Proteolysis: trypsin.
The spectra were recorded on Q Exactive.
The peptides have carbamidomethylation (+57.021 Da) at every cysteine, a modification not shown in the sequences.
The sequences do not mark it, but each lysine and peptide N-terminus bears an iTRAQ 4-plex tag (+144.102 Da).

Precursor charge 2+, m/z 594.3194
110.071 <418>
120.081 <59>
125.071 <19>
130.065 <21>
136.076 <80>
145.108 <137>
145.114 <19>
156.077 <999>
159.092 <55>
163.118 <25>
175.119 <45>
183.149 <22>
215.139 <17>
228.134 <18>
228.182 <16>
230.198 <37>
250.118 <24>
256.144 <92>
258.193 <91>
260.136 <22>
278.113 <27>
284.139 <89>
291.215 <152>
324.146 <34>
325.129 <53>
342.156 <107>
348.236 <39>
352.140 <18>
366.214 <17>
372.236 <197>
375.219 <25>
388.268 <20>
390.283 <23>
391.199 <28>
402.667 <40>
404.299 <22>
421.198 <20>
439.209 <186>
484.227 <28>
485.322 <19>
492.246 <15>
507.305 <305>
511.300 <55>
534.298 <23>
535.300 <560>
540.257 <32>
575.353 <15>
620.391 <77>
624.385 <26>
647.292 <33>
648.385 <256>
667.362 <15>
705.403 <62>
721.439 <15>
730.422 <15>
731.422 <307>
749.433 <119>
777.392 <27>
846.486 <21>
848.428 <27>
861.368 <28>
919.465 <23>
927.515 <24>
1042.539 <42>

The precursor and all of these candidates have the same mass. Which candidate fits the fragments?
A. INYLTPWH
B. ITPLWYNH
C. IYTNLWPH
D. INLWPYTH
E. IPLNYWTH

A, i.e. INYLTPWH.

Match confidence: almost certain
Ion assignments:
110.07 immonium H
136.08 immonium Y
145.11 cleaved tag
156.08 y1
159.09 immonium W
215.14 int LT
230.20 a1
250.12 int NY-CO
256.14 int PW-CO
258.19 b1
278.11 int NY
284.14 int PW
324.15 y2-H2O
342.16 y2
372.24 b2
391.20 int NYL
421.20 y3-H2O
439.21 y3
492.25 int NYLT
507.31 a3
535.30 b3
540.26 y4
620.39 a4
648.39 b4
721.44 a5
731.42 b5-H2O
749.43 b5
846.49 b6